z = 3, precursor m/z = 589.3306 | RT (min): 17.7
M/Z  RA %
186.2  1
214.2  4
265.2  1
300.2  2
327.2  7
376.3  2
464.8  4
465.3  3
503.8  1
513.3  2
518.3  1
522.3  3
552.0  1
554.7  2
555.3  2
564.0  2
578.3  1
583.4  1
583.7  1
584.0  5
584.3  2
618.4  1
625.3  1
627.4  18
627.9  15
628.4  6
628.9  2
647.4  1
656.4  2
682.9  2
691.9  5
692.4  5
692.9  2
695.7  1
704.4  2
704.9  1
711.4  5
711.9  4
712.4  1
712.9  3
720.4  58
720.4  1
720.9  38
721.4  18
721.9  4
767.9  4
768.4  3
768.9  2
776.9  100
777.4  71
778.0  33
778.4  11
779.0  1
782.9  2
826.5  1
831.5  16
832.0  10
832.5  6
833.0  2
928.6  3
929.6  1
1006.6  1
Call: NVIGEPIDERGPIKTK
Probability: 0.90
Modifications: none
Elemental formula: C77H132N22O25
Mass error: -1.9 ppm
Backbone bonds with an ion: 6 of 15
Stretches of unproven order: N1-V2, P6-I7, E9-K16
Peak labels:
  928.6 y8
  464.8 y8^2+
  522.3 y9^2+
  627.4 y11^2+
  691.9 y12^2+
  720.4 y13^2+
  776.9 y14^2+
  214.2 b2
  327.2 b3
  711.4 y13-18^2+
  767.9 y14-18^2+
  929.6 y8 M+1

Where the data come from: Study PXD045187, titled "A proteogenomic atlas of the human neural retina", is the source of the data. The sample is from Homo sapiens. Experimental condition: material: neural retina; clinical group: healthy (no visual impairment). Enzyme: chymotrypsin. Instrument = timsTOF Pro 2. Low-resolution MS/MS; allow 0.5 m/z on fragment masses.